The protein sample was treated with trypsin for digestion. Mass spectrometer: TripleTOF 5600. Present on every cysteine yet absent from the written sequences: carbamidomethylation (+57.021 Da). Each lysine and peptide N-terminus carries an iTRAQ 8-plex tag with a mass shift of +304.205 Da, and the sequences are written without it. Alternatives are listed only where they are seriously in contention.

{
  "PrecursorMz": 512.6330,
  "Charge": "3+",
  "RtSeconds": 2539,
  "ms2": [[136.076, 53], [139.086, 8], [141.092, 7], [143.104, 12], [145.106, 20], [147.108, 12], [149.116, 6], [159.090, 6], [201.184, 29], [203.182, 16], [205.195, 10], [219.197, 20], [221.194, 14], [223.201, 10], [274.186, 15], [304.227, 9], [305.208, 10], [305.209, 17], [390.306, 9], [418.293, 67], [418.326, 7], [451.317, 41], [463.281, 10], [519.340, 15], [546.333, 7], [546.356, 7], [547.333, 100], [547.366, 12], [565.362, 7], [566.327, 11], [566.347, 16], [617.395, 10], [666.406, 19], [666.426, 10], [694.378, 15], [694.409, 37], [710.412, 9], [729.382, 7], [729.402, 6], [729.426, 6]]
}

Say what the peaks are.
y1 +K = 451.32, y2 +D = 566.35, y3 +Y = 729.40, b1 +L = 418.29, b2 +E = 547.33, b3 +F = 694.41, a1 = 390.31, a2 = 519.34, a3 = 666.41, immonium Y = 136.08, whole tag = 305.21

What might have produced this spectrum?
LEFLYDK
Confidence: 0.98

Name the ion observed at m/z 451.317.
m/z 451.317 is due to y1, that is, the last residue (K), charge 1+.